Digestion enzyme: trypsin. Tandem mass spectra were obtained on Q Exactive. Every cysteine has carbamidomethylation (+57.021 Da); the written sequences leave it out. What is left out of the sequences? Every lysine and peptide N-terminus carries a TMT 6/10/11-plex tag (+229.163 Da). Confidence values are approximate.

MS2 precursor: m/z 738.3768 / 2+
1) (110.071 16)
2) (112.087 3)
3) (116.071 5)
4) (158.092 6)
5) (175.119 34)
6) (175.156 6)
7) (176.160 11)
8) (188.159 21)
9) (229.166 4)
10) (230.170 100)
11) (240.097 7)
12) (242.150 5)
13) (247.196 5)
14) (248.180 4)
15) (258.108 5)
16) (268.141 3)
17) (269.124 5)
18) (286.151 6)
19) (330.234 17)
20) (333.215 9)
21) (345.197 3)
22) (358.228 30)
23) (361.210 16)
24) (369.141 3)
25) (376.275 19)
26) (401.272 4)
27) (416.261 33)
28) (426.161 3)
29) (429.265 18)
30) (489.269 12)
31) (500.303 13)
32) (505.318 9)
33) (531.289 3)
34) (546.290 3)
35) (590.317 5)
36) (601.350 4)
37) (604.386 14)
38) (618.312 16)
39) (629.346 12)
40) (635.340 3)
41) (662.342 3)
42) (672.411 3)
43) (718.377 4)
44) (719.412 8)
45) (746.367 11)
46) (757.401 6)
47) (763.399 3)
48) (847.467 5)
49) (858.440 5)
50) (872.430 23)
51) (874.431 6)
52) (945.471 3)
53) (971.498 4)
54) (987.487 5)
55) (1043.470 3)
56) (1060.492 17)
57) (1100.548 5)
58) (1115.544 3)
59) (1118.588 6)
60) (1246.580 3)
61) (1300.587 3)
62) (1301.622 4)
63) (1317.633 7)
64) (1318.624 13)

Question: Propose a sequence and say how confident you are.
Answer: MQEQQADLQR (99%)

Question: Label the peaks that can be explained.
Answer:
- cleaved tag, 230.170
- y1, 175.119
- y3, 416.261
- b7, 1060.492
- b1, 361.210
- b3, 618.312
- b2, 489.269
- b4, 746.367
- a1, 333.215
- y1-NH3, 158.092
- y2-NH3, 286.151
- b5, 874.431
- y7, 858.440
- a3, 590.317
- y8, 987.487
- a4, 718.377
- y9, 1115.544
- b7-NH3, 1043.470
- imm. R-NH3, 112.087
- y4, 531.289
- b6, 945.471

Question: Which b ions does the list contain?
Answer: b1, b2, b3, b4, b5, b6 and b7.

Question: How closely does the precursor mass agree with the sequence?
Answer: Calc. m/z 738.3773, error -0.7 ppm.

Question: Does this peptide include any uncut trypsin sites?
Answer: None were missed.

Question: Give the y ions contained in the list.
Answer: y1, y3, y4, y7, y8 and y9.